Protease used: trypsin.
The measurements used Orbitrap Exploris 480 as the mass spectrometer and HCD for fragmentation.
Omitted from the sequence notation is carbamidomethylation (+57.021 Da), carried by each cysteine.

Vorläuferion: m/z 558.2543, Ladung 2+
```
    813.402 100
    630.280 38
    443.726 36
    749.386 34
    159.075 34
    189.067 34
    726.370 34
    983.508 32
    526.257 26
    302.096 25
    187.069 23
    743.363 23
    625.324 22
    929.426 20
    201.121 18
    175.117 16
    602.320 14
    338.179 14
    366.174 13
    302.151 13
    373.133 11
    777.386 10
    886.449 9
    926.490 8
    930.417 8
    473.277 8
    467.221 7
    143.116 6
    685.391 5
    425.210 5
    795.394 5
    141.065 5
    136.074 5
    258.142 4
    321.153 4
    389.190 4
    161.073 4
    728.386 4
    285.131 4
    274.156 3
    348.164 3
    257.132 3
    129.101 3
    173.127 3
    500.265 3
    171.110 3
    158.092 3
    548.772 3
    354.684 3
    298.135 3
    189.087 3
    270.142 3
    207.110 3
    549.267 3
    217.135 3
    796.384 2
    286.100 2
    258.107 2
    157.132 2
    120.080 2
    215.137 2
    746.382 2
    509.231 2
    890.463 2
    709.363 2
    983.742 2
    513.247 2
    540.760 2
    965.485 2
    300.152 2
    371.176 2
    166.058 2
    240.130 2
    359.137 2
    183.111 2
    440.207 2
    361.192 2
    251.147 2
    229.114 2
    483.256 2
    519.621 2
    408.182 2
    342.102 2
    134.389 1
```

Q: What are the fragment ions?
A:
175.12 → y1
338.18 → y2
467.22 → y3
630.28 → y4
743.36 → y5
929.43 → y7
187.07 → b2
302.10 → b3
373.13 → b4
158.09 → y1-NH3
321.15 → y2-NH3
796.38 → y6-H2O
159.08 → a2
258.11 → int. ADA
300.15 → int. DAL
136.07 → immonium Y

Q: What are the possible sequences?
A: DADALYEYR
Match probability: 0.99
Close rivals: none

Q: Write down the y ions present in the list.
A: y1, y2, y3, y4, y5 and y7.

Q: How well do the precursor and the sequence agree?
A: With a calculated m/z of 558.2538, the error comes to +0.8 ppm.

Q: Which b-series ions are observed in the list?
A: b2, b3 and b4.

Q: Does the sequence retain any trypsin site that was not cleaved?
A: None were missed.